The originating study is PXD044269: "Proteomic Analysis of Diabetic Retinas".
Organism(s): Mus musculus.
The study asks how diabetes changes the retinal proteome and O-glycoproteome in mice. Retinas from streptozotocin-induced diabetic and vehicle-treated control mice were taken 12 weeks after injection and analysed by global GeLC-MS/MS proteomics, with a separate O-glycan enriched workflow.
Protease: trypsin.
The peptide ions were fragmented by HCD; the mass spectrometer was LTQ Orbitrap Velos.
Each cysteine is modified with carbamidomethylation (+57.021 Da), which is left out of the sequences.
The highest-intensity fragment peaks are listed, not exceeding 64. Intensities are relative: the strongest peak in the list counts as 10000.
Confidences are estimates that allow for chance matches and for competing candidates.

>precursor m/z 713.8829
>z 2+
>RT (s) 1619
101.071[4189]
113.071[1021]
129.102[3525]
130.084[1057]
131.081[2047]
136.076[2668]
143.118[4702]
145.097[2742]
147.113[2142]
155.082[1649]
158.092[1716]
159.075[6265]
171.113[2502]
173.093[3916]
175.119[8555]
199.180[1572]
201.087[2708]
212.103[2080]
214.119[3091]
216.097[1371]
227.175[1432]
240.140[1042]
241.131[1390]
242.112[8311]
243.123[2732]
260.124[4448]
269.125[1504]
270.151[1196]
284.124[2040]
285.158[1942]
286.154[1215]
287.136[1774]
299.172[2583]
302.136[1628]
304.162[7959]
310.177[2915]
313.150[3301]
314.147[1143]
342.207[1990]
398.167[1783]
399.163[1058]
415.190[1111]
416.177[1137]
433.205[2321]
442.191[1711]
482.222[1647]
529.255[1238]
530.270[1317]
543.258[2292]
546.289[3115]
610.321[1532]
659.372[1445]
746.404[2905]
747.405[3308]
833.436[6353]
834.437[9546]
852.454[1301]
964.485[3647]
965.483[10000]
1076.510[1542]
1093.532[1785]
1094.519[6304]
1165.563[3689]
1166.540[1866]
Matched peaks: y1 +K = 147.113, y2 +Y = 310.177, y4 +GD = 482.222, y5 +K = 610.321, y7 +LE = 852.454, b2 +GL = 171.113, b3 +Q = 299.172, y1-H2O = 129.102, y1-NH3 = 130.084, y7-H2O = 834.437, a2 = 143.118, Imm-Q = 101.071, Imm-Y = 136.076
Ranked matches:
1) GLQYLLEKGDYK: 99%
Modified residues: none; Chemical formula: C66H103N15O20; Calculated mass: 1425.7504 Da; Explained intensity: 22%; Bonds covered: 7 of 11; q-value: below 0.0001; Species: Mus musculus; Precursor neutral mass: 1425.751 Da; Stretches of unproven order: G1-L2, Y4-L5, L6-E7, G9-D10
Further peaks fit a co-eluting peptide: TGTAEMSSILEER/2 at m/z 712.34, with b2 = 159.075, y1 = 175.119, b3 = 260.124, y2 = 304.162, y3 = 433.205, y4 = 546.289, y5 = 659.372, y6 = 746.404, y7 = 833.436, y8 = 964.485